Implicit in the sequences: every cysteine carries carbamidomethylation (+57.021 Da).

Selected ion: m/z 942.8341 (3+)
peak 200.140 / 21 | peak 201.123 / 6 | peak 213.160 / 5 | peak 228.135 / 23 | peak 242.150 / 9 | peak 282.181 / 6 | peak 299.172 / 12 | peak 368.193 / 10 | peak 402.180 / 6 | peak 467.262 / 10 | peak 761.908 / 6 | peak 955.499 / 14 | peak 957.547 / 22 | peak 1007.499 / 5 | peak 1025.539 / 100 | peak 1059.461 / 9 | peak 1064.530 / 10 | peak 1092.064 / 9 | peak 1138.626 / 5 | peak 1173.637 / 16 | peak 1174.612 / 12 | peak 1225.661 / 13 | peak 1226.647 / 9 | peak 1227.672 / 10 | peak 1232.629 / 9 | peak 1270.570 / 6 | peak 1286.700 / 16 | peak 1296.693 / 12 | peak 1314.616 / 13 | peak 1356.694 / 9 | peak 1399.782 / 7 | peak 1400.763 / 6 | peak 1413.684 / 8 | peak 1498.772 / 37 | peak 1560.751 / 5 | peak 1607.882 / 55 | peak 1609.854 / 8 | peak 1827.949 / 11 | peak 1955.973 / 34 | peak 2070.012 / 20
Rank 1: NIASVCLQIGYPTLASIPHTIIN[Ammonia-loss]GYK
Probability correct: 0.35
Fragment matches: y9 (1025.539) | y10 +I (1138.626) | y11 +S (1225.661) | y12 +A (1296.693) | y15 +PTL (1607.882) | y17 +GY (1827.949) | b2 +NI (228.135) | b3 +A (299.172) | b4-H2O (368.193) | b5-H2O (467.262) | b22-NH3^2 (1173.637) | a2 (200.140) | int SI (201.123) | int LQ (242.150) | int CLQ (402.180)

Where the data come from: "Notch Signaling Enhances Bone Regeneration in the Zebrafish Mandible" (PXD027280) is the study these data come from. The sample originates from Danio rerio. The sample: material: regenerating mandible tissue. Peptides were produced with trypsin as the protease. For these measurements the instrument was Q Exactive HF. Fragment m/z values are singly charged equivalents where a charge could be assigned, and as recorded otherwise.